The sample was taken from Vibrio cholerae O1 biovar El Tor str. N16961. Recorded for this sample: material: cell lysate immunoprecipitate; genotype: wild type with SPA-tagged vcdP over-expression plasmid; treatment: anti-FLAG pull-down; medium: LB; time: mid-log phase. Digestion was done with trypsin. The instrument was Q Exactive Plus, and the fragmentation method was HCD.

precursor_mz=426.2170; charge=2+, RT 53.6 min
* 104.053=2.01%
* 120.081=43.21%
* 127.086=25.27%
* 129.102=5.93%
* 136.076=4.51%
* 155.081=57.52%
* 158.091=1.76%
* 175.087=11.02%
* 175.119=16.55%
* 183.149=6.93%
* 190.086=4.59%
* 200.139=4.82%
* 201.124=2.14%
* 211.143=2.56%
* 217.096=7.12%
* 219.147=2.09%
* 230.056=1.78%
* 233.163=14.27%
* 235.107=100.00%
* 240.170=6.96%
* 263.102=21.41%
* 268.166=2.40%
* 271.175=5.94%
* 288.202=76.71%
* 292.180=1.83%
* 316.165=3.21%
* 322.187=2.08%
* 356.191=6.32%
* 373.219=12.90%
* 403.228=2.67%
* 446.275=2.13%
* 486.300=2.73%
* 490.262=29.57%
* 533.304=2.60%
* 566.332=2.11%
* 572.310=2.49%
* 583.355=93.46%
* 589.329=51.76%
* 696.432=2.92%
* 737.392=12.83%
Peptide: DFVSDLR, probability 0.99
Elemental formula: C37H58N10O13
Error: +1.1 ppm
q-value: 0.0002
Neutral mass: 850.419 Da
Order taken from the database: D1-F2
Explained peaks: 120.081 = imm F | 158.091 = y1-17 | 175.119 = y1 | 235.107 = a2 | 263.102 = b2 | 271.175 = y2-17 | 288.202 = y2 | 403.228 = y3 | 490.262 = y4 | 589.329 = y5